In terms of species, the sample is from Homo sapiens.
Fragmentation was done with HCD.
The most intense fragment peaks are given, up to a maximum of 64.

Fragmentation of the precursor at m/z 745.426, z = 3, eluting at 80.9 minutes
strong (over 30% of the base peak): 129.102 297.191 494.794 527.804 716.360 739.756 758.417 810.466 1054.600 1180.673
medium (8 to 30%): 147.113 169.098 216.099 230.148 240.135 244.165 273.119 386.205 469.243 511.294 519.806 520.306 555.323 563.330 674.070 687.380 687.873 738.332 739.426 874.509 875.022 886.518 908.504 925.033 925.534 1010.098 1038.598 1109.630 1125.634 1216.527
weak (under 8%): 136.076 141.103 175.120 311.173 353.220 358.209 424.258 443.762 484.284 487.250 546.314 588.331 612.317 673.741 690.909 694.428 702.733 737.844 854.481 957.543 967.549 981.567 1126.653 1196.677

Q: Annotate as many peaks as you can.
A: y1 (147.113), y9 (758.417), y10 (886.518), y10²⁺ (443.762), y11 (957.543), y12 (1054.600), y12²⁺ (527.804), y13 (1125.634), y13²⁺ (563.330), y14 (1196.677), y16²⁺ (690.909), y19²⁺ (810.466), y20²⁺ (874.509), y21²⁺ (925.033), y22²⁺ (981.567), y23²⁺ (1010.098), b2 (216.099), b3 (273.119), b4 (386.205), b5 (487.250), b9 (854.481), b10 (967.549), b10²⁺ (484.284), b11 (1038.598), b11²⁺ (519.806), b12 (1109.630), b12²⁺ (555.323), b13 (1180.673), b21²⁺ (908.504), y1-H2O (129.102), b5-H2O (469.243), b11-NH3²⁺ (511.294), b12-H2O²⁺ (546.314), a4 (358.209), precursor-H2O³⁺ (739.426), precursor-NH3³⁺ (739.756), internal PA-CO (141.103), internal PA (169.098), internal TK (230.148), internal PAA (240.135), internal KPA (297.191), internal AAAP (311.173), internal PAAL (353.220), internal PAALA (424.258), b11²⁺+i (520.306), y21²⁺+i (925.534)

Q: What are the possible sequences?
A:
* TNGLTKPAALAAAPAKPGGAGGSKK (confident)

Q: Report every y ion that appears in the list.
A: y1, y9, y10, y11, y12, y13, y14, y16, y19, y20, y21, y22 and y23.

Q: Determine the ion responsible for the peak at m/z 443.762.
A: m/z 443.762 is assigned as y10²⁺, that is, the last 10 residues (KPGGAGGSKK), charge 2+.